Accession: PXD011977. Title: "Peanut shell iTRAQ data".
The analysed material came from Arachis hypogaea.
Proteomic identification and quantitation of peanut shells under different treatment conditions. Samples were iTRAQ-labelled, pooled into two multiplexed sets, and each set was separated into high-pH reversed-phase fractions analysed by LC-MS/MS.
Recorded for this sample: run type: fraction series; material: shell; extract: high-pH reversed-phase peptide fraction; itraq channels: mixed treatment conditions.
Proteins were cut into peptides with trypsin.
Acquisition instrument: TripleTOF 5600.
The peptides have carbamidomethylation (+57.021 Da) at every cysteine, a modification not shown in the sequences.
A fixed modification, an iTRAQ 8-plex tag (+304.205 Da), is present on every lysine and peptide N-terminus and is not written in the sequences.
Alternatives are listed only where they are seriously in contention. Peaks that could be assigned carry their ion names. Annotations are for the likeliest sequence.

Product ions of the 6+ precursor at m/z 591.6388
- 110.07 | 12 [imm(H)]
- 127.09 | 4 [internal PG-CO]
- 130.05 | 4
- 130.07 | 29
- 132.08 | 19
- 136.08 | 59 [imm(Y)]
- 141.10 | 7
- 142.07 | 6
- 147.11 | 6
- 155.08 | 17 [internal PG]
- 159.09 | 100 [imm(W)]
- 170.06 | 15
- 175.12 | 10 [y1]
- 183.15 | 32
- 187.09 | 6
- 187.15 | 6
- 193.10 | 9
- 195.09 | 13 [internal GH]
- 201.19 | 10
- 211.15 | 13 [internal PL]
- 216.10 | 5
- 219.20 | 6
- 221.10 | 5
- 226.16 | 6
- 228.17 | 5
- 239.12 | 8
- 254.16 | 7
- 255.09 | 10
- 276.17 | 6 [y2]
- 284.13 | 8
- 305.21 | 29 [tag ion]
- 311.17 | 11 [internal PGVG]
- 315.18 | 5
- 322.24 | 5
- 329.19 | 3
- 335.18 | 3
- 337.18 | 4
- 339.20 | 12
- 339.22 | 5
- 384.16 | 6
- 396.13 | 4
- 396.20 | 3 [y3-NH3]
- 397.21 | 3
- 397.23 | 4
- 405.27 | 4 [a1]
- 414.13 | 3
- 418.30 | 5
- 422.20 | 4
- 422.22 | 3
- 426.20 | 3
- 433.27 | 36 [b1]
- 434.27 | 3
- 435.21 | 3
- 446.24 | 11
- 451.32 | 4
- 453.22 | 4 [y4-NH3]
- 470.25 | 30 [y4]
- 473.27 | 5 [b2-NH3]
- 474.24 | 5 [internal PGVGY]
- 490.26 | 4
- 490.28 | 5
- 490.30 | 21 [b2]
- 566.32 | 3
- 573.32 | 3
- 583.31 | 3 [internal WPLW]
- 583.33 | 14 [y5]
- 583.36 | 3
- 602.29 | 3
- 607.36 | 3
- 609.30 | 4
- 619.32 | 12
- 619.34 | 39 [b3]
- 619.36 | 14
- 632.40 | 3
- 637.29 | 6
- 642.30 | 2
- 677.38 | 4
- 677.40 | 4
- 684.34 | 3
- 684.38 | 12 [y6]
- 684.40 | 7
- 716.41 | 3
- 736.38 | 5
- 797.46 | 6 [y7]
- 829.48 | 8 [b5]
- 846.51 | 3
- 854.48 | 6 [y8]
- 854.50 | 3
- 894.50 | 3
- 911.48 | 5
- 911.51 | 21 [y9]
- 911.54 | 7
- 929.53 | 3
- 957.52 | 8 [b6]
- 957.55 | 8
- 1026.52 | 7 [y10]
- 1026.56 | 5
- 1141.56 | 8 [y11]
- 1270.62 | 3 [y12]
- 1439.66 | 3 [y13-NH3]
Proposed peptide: QGEPLQPGVGYYVWPLWEDN[Deamidated]GGLTLGHTR
Reliability: 0.98
Modifications: deamidation on N20 | Mass error: +4.6 ppm | Explained intensity: 55% | Bonds covered: 16 of 28 | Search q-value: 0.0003 | Observed mass: 3543.789 Da